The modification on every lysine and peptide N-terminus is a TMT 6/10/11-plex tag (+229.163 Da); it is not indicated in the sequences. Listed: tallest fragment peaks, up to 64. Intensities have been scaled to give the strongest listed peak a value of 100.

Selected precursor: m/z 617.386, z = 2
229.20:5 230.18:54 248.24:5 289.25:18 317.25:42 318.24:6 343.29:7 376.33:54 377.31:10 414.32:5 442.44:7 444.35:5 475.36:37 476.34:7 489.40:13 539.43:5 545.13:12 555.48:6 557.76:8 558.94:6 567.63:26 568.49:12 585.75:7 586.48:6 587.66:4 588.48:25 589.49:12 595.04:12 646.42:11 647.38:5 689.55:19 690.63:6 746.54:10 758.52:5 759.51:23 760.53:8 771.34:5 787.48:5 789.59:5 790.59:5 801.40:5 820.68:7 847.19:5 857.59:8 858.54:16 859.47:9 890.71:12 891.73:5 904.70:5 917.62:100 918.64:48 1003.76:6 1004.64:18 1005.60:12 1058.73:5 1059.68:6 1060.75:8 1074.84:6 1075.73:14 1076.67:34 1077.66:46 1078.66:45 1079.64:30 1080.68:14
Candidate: SPMTLVK - high
Backbone bonds with an ion: 6 of 6
Organism: Homo sapiens
Precursor neutral mass: 1232.757 Da
Residues the ladder does not order: none
Peak labels: 289.25 = a1, 317.25 = b1, 376.33 = y1, 377.31 = y1 isotope, 414.32 = b2, 475.36 = y2, 476.34 = y2 isotope, 588.48 = y3, 589.49 = y3 isotope, 646.42 = b4, 647.38 = b4 isotope, 689.55 = y4, 690.63 = y4 isotope, 759.51 = b5, 760.53 = b5 isotope, 820.68 = y5, 858.54 = b6, 859.47 = b6 isotope, 917.62 = y6, 918.64 = y6 isotope

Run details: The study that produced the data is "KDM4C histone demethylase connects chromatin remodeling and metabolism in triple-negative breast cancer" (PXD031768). The biological source of the sample is Homo sapiens. Sample details: extract: KDM4C chromatin immunoprecipitation (RIME). Protein cleavage by trypsin. Recorded with CID fragmentation (instrument: LTQ Orbitrap Velos). Fragment m/z values are accurate only to about 0.5.